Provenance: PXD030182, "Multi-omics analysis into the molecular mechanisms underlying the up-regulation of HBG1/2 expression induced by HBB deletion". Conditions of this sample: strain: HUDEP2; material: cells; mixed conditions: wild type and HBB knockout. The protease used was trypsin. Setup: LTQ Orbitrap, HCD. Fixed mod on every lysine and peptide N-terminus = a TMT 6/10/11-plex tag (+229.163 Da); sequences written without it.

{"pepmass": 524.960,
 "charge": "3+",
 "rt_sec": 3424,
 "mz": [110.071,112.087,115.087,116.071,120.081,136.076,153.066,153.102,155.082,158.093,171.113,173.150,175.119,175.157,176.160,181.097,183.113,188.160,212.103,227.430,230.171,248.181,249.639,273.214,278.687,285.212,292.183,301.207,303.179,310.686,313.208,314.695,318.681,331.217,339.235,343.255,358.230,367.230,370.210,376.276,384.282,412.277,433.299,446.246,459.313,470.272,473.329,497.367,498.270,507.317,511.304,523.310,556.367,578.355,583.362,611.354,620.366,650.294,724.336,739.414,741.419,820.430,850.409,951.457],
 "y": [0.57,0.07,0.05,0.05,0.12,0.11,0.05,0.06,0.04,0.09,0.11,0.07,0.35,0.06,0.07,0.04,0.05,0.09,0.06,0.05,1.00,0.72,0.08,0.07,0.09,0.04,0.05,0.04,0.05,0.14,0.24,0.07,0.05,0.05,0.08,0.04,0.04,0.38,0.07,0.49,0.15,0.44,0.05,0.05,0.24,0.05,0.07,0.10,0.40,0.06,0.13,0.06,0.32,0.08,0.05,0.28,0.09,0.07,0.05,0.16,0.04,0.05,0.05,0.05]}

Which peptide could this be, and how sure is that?
HMLQVDPM[+15.9949]K - 99%

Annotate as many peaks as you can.
- whole tag, 230.171
- immonium H, 110.071
- y1, 376.276
- b2, 498.270
- b1, 367.230
- y3-CH4SO, 556.367
- b3, 611.354
- y2-CH4SO, 459.313
- b4, 739.414
- y3 2+, 310.686
- y3, 620.366
- y3-CH4SO 2+, 278.687
- b2 2+, 249.639
- a1, 339.235
- b4 2+, 370.210
- y2, 523.310
- a2, 470.272
- a3, 583.362